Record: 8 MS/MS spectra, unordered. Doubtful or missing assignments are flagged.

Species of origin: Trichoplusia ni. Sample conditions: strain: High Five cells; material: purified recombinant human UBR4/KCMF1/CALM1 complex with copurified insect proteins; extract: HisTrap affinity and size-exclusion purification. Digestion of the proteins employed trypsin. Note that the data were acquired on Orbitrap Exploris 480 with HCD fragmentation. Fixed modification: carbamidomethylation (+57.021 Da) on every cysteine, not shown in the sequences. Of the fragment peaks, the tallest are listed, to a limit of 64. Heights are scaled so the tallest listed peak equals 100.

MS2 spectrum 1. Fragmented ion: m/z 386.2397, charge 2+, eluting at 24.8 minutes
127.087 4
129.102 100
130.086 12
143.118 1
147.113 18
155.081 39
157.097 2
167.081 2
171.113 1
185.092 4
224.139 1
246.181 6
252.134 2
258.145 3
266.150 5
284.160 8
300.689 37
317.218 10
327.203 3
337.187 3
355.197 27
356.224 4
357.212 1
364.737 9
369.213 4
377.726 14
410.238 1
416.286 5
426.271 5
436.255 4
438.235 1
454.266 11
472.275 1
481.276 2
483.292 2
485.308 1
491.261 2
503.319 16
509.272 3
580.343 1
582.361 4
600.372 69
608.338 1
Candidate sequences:
- [Carbamyl]-KPSVAVK | 0.90
Formula: C34H62N10O10; Error: -0.2 ppm; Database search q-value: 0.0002; Source protein: Large ribosomal subunit protein eL6 (LOC113503104, A0A7E5WJ27); Neutral mass: 770.465 Da; Stretches of unproven order: none
Explained peaks:
127.087 4 unknown
129.102 100 y1-H2O
130.086 12 y1-NH3
143.118 1 int VA-CO
147.113 18 y1
155.081 39 unknown
157.097 2 int PS-CO
167.081 2 int PS-H2O
171.113 1 int VA
185.092 4 int PS
224.139 1 unknown
246.181 6 y2
252.134 2 b2-NH3
258.145 3 int SVA
266.150 5 int PSV-H2O
284.160 8 int PSV
300.689 37 y6^2+
317.218 10 y3
327.203 3 unknown
337.187 3 unknown
355.197 27 int PSVA
356.224 4 unknown
357.212 1 int SVAV
364.737 9 unknown
369.213 4 unknown
377.726 14 precursor-NH3^2+
410.238 1 unknown
416.286 5 y4
426.271 5 unknown
436.255 4 unknown
438.235 1 b4-NH3
454.266 11 int PSVAV
472.275 1 unknown
481.276 2 unknown
483.292 2 unknown
485.308 1 y5-H2O
491.261 2 unknown
503.319 16 y5
509.272 3 b5-NH3
580.343 1 unknown
582.361 4 y6-H2O
600.372 69 y6
608.338 1 b6-NH3

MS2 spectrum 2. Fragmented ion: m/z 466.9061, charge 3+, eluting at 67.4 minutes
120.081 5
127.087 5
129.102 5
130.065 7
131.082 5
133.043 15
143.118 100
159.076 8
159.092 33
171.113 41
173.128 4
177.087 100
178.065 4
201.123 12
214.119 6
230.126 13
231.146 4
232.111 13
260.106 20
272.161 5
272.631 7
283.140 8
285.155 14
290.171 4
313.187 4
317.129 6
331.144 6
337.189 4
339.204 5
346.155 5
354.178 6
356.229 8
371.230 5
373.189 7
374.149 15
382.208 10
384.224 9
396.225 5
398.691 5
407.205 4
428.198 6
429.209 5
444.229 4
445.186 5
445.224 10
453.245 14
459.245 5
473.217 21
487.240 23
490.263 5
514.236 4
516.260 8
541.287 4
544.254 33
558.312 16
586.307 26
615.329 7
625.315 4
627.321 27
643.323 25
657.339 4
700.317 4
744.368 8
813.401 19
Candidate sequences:
- [Carbamyl]-RTWVWHRDSL | 0.25
- none of these | 0.75
Neutral mass: 1397.696 Da
Explained peaks:
120.081 5 unknown
127.087 5 unknown
129.102 5 unknown
130.065 7 unknown
131.082 5 unknown
133.043 15 unknown
143.118 100 unknown
159.076 8 unknown
159.092 33 imm. W
171.113 41 unknown
173.128 4 unknown
177.087 100 unknown
178.065 4 unknown
201.123 12 y2-H2O
214.119 6 unknown
230.126 13 unknown
231.146 4 unknown
232.111 13 unknown
260.106 20 unknown
272.161 5 unknown
272.631 7 unknown
283.140 8 unknown
285.155 14 unknown
290.171 4 unknown
313.187 4 unknown
317.129 6 unknown
331.144 6 unknown
337.189 4 unknown
339.204 5 unknown
346.155 5 unknown
354.178 6 unknown
356.229 8 unknown
371.230 5 unknown
373.189 7 unknown
374.149 15 unknown
382.208 10 unknown
384.224 9 unknown
396.225 5 unknown
398.691 5 y6-NH3^2+
407.205 4 y6^2+
428.198 6 unknown
429.209 5 unknown
444.229 4 unknown
445.186 5 unknown
445.224 10 unknown
453.245 14 unknown
459.245 5 a3
473.217 21 unknown
487.240 23 b3
490.263 5 y4
514.236 4 unknown
516.260 8 unknown
541.287 4 unknown
544.254 33 unknown
558.312 16 a4
586.307 26 b4
615.329 7 unknown
625.315 4 unknown
627.321 27 y5
643.323 25 unknown
657.339 4 unknown
700.317 4 unknown
744.368 8 unknown
813.401 19 y6

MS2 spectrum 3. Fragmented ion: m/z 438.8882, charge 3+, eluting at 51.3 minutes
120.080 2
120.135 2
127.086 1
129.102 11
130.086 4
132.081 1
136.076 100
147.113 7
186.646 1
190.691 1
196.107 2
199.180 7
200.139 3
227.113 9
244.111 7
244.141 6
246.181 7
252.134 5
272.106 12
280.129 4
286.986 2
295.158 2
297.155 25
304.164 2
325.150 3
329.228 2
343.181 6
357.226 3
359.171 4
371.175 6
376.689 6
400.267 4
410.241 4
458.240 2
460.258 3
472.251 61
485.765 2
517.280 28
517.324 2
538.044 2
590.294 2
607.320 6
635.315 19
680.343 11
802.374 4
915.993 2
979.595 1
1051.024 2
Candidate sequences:
- SRIDYYGT[Dehydrated]MVK | 0.90
Formula: C59H91N15O17S; Error: -0.8 ppm; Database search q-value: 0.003; Source protein: Digestive cysteine proteinase 2 (LOC113494464, A0A7E5VJZ2); Neutral mass: 1313.643 Da; Stretches of unproven order: S1-R2, T8-M9
Explained peaks:
120.080 2 unknown
120.135 2 unknown
127.086 1 unknown
129.102 11 y1-H2O
130.086 4 y1-NH3
132.081 1 unknown
136.076 100 imm. Y
147.113 7 y1
186.646 1 unknown
190.691 1 unknown
196.107 2 unknown
199.180 7 unknown
200.139 3 unknown
227.113 9 b2-NH3
244.111 7 unknown
244.141 6 b2
246.181 7 y2
252.134 5 unknown
272.106 12 int GT[Dehydrated]M
280.129 4 unknown
286.986 2 unknown
295.158 2 unknown
297.155 25 unknown
304.164 2 unknown
325.150 3 unknown
329.228 2 a3
343.181 6 unknown
357.226 3 b3
359.171 4 unknown
371.175 6 int GT[Dehydrated]MV
376.689 6 unknown
400.267 4 unknown
410.241 4 unknown
458.240 2 unknown
460.258 3 y4
472.251 61 b4
485.765 2 unknown
517.280 28 y5
517.324 2 unknown
538.044 2 unknown
590.294 2 unknown
607.320 6 a5
635.315 19 b5
680.343 11 y6
802.374 4 unknown
915.993 2 unknown
979.595 1 unknown
1051.024 2 unknown

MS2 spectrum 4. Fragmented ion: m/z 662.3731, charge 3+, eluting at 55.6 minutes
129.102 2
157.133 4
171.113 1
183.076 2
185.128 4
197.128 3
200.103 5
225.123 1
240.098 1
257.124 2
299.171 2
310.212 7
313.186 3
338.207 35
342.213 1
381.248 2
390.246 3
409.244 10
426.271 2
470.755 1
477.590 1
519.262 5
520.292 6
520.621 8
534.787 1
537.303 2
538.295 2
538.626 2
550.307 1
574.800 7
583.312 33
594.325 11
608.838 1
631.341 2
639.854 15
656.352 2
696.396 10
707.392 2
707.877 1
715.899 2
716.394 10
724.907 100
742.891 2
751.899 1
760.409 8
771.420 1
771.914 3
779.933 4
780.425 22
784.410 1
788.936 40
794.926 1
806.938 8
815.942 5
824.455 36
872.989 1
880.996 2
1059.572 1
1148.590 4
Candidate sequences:
- [Glu->pyro-Glu]-ELLAQGLLPQRQHERSK | 0.75
- none of these | 0.25
Neutral mass: 1984.097 Da
Explained peaks:
129.102 2 y1-H2O
157.133 4 int LA-CO
171.113 1 int GL
183.076 2 unknown
185.128 4 int LA
197.128 3 a2
200.103 5 int AQ
225.123 1 b2
240.098 1 unknown
257.124 2 int AQG
299.171 2 int QGL
310.212 7 a3
313.186 3 int LAQ
338.207 35 b3
342.213 1 unknown
381.248 2 a4
390.246 3 y3
409.244 10 b4
426.271 2 int LLAQ
470.755 1 y7^2+
477.590 1 unknown
519.262 5 unknown
520.292 6 unknown
520.621 8 unknown
534.787 1 y8^2+
537.303 2 b5
538.295 2 unknown
538.626 2 unknown
550.307 1 unknown
574.800 7 y9-NH3^2+
583.312 33 y9^2+
594.325 11 b6
608.838 1 unknown
631.341 2 y10-NH3^2+
639.854 15 y10^2+
656.352 2 y5
696.396 10 y11^2+
707.392 2 unknown
707.877 1 unknown
715.899 2 y12-H2O^2+
716.394 10 y12-NH3^2+
724.907 100 y12^2+
742.891 2 unknown
751.899 1 unknown
760.409 8 unknown
771.420 1 unknown
771.914 3 unknown
779.933 4 y13-H2O^2+
780.425 22 y13-NH3^2+
784.410 1 y6
788.936 40 y13^2+
794.926 1 unknown
806.938 8 unknown
815.942 5 y14-NH3^2+
824.455 36 y14^2+
872.989 1 unknown
880.996 2 y15^2+
1059.572 1 unknown
1148.590 4 y9-NH3

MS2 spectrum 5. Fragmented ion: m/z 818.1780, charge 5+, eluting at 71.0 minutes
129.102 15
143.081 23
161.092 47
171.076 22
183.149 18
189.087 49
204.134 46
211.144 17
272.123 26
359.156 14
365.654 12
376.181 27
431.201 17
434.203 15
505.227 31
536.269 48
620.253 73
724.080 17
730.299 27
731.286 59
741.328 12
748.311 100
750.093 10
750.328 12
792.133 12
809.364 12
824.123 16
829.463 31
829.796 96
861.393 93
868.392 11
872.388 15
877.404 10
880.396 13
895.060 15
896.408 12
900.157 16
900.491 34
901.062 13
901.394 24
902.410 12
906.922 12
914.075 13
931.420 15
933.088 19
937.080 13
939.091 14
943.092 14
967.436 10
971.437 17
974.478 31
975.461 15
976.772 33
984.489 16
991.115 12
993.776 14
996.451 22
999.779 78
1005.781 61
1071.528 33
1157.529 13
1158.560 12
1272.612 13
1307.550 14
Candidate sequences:
- STTSSTTSSQHSDSRQLAEPSHWDSLNSPLIQDEGDGK isolated at M+1 | 0.90
Formula: C167H261N51O69; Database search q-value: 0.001; Source protein: Heat shock protein 21.4 (Hsp21.4, A0A7G9U7K2); Neutral mass: 4085.854 Da (M+1 peak); Stretches of unproven order: S1-T2, T3-L17, A18-E19, P20-S25, G35-D36, G37-K38
Explained peaks:
129.102 15 y1-H2O
143.081 23 unknown
161.092 47 a2
171.076 22 b2-H2O
183.149 18 int PL-CO
189.087 49 b2
204.134 46 y2
211.144 17 int PL
272.123 26 b3-H2O
359.156 14 b4-H2O
365.654 12 y7-H2O^2+
376.181 27 y4
431.201 17 y8^2+
434.203 15 unknown
505.227 31 y5
536.269 48 y10^2+
620.253 73 y6
724.080 17 unknown
730.299 27 y7-H2O
731.286 59 y7-NH3
741.328 12 unknown
748.311 100 y7
750.093 10 unknown
750.328 12 unknown
792.133 12 unknown
809.364 12 unknown
824.123 16 unknown
829.463 31 unknown
829.796 96 unknown
861.393 93 y8
868.392 11 unknown
872.388 15 unknown
877.404 10 unknown
880.396 13 unknown
895.060 15 unknown
896.408 12 b17^2+
900.157 16 unknown
900.491 34 unknown
901.062 13 b25^3+
901.394 24 b25^3+ isotope
902.410 12 unknown
906.922 12 unknown
914.075 13 unknown
931.420 15 unknown
933.088 19 unknown
937.080 13 unknown
939.091 14 unknown
943.092 14 unknown
967.436 10 unknown
971.437 17 unknown
974.478 31 y9
975.461 15 unknown
976.772 33 b27^3+
984.489 16 unknown
991.115 12 unknown
993.776 14 unknown
996.451 22 b19^2+
999.779 78 unknown
1005.781 61 b28^3+
1071.528 33 y10
1157.529 13 unknown
1158.560 12 y11
1272.612 13 y12
1307.550 14 unknown

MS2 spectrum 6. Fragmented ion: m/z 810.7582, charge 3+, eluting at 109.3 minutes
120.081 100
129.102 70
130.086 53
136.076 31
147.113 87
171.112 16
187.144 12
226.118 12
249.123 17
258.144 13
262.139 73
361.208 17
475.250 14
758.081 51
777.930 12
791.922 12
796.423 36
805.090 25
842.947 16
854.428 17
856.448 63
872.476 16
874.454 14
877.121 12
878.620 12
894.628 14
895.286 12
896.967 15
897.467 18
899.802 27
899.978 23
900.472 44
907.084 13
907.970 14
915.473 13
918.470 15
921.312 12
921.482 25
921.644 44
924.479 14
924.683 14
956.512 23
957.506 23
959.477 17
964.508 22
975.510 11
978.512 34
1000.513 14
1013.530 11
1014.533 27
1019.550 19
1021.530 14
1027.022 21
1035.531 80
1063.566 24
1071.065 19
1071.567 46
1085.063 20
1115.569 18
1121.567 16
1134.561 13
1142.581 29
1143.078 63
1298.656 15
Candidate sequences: no peptide assigned
Neutral mass: 2429.253 Da

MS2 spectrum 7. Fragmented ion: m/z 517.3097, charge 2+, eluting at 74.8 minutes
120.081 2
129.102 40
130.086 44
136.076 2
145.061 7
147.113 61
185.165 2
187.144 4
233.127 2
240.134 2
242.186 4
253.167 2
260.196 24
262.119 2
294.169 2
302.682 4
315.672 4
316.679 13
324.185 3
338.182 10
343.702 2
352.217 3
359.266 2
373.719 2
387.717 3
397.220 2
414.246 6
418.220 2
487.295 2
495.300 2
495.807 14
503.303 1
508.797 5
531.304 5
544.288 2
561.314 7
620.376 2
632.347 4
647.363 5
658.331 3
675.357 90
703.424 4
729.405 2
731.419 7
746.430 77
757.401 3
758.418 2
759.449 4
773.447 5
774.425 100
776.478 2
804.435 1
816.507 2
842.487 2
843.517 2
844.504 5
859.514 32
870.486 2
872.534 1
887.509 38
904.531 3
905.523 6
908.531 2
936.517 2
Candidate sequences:
- [Carbamyl]-TIRFNVLK | 0.90
Formula: C47H80N14O12; Error: -3.1 ppm; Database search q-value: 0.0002; Source protein: Small ribosomal subunit protein uS17 (LOC113499276, A0A7E5W4F0); Neutral mass: 1032.605 Da; Stretches of unproven order: none
Explained peaks:
120.081 2 imm. F
129.102 40 y1-H2O
130.086 44 y1-NH3
136.076 2 unknown
145.061 7 b1
147.113 61 y1
185.165 2 unknown
187.144 4 unknown
233.127 2 unknown
240.134 2 b2-H2O
242.186 4 y2-H2O
253.167 2 unknown
260.196 24 y2
262.119 2 int FN
294.169 2 unknown
302.682 4 unknown
315.672 4 unknown
316.679 13 unknown
324.185 3 unknown
338.182 10 b5^2+
343.702 2 unknown
352.217 3 unknown
359.266 2 y3
373.719 2 unknown
387.717 3 b6^2+
397.220 2 b3-NH3
414.246 6 b3
418.220 2 int RFN
487.295 2 unknown
495.300 2 unknown
495.807 14 unknown
503.303 1 unknown
508.797 5 precursor-NH3^2+
531.304 5 int IRFN
544.288 2 b4-NH3
561.314 7 b4
620.376 2 y5
632.347 4 unknown
647.363 5 a5
658.331 3 b5-NH3
675.357 90 b5
703.424 4 unknown
729.405 2 unknown
731.419 7 unknown
746.430 77 a6
757.401 3 b6-NH3
758.418 2 unknown
759.449 4 y6-NH3
773.447 5 unknown
774.425 100 b6
776.478 2 y6
804.435 1 unknown
816.507 2 unknown
842.487 2 unknown
843.517 2 unknown
844.504 5 unknown
859.514 32 a7
870.486 2 b7-NH3
872.534 1 y7-NH3
887.509 38 b7
904.531 3 unknown
905.523 6 unknown
908.531 2 unknown
936.517 2 unknown

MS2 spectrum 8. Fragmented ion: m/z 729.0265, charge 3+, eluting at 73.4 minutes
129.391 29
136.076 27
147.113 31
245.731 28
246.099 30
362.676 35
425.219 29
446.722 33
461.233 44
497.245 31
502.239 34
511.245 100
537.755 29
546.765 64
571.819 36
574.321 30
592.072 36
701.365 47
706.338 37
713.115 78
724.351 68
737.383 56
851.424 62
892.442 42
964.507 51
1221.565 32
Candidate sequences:
- [Carbamyl]-THRGQTPAEAELNYLENAK | 0.85
- none of these | 0.15
Formula: C92H145N29O33; Error: +0.8 ppm; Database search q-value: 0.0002; Source protein: Protein 4.1 homolog isoform X1 (LOC113494423, A0A7E5VJS5); Neutral mass: 2184.058 Da; Stretches of unproven order: T1-T6, P7-A8, E16-A18
Explained peaks:
129.391 29 unknown
136.076 27 imm. Y
147.113 31 y1
245.731 28 unknown
246.099 30 unknown
362.676 35 b6^2+
425.219 29 unknown
446.722 33 b8^2+
461.233 44 y4
497.245 31 unknown
502.239 34 b9-H2O^2+
511.245 100 b9^2+
537.755 29 b10-H2O^2+
546.765 64 b10^2+
571.819 36 unknown
574.321 30 y5
592.072 36 unknown
701.365 47 unknown
706.338 37 b6-H2O
713.115 78 unknown
724.351 68 b6
737.383 56 y6
851.424 62 y7
892.442 42 b8
964.507 51 y8
1221.565 32 b11